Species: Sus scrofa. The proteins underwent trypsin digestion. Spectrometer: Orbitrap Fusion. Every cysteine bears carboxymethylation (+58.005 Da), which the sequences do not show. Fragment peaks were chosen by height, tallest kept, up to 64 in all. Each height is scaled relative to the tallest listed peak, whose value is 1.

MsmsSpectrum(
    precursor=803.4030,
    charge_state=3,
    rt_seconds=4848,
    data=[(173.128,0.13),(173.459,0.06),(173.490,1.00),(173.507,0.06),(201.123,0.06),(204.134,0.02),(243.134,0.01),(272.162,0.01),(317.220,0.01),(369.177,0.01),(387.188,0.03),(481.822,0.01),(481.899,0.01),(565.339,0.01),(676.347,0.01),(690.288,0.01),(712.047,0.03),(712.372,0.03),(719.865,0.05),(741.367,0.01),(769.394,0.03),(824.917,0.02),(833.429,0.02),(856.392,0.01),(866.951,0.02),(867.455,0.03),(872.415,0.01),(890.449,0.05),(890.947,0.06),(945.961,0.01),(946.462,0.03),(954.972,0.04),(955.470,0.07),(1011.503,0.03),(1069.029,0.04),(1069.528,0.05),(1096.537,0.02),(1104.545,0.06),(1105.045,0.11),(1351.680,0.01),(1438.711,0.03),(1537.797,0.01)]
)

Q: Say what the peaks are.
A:
173.128: a2
201.123: b2
204.134: y2
272.162: b3
317.220: y3
369.177: b4-H2O
387.188: b4
565.339: y5
676.347: y12++
719.865: y13++
769.394: y14++
824.917: y15-NH3++
833.429: y15++
890.449: y16++
890.947: y16++ isotope
945.961: y17-H2O++
946.462: y17-NH3++
954.972: y17++
955.470: y17++ isotope
1011.503: y18++
1069.029: y19++
1069.528: y19++ isotope
1104.545: y20++
1105.045: y20++ isotope
1351.680: y12
1438.711: y13
1537.797: y14

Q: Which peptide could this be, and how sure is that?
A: SLADLENQVSAQNTEKDTFLGK
P(correct): 99%

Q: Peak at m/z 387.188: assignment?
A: Peak m/z 387.188 -> b4: the first 4 residues (SLAD), charge 1+.

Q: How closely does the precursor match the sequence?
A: +0.2 ppm, based on a calculated m/z of 803.4028.

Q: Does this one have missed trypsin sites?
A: Yes; the enzyme missed 1, after K16.

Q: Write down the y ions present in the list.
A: y2, y3, y5, y12, y13, y14, y15, y16, y17, y18, y19 and y20.